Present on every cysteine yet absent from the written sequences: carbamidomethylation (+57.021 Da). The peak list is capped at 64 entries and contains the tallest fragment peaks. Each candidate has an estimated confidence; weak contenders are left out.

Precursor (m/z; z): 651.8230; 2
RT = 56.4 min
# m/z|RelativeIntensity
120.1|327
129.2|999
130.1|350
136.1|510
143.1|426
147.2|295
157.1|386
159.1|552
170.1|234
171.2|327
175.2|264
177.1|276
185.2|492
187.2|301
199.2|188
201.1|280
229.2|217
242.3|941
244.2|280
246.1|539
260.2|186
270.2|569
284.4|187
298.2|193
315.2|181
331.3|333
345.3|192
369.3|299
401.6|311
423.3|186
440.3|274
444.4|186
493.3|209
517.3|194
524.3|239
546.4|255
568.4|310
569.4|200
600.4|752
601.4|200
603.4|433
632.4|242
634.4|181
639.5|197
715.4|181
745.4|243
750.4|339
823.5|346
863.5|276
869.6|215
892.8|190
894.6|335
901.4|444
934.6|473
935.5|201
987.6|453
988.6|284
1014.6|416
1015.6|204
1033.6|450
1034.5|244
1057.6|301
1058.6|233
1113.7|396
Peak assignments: 147.2 is y1, 260.2 is y2, 423.3 is y3, 524.3 is y4, 823.5 is y7, 894.6 is y8, 1057.6 is y9, 246.1 is b2, 129.2 is y1-H2O, 242.3 is y2-H2O, 229.2 is b2-NH3, 863.5 is b8-NH3, 136.1 is imm. Y, 1058.6 is y9 iso1
Ranked matches: {"MNYADAITYLK": "90%"}
PTMs: none; Theoretical neutral mass: 1301.6326 Da; Cleavages seen: 7 of 10; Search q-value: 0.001

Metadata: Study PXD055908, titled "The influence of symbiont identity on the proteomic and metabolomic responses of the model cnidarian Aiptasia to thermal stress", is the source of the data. The biological material was derived from Exaiptasia diaphana. Conditions of this sample: material: host tissue fraction (symbionts removed). Cleavage enzyme: trypsin. Instrument: Orbitrap Fusion Lumos; fragmentation: HCD. Fragments were measured at unit resolution, so match them within 0.5 m/z.